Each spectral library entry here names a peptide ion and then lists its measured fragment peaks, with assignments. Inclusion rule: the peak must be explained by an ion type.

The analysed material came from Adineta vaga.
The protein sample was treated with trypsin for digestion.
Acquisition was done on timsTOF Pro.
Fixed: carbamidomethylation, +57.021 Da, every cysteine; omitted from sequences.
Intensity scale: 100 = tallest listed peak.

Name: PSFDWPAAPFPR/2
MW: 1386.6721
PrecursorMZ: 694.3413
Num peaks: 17
272.17 4 y2
350.14 3 internal SFD
447.19 32 b4
471.26 4 y8(2+)
516.29 10 y4
587.33 7 y5
593.80 4 y10-17(2+)
605.27 20 a5
615.25 3 b5-18
633.27 22 b5
658.37 14 y6
730.33 3 b6
755.42 100 y7
872.41 6 b8
941.50 29 y8
1056.52 10 y9
1203.58 4 y10
Reliability: 99%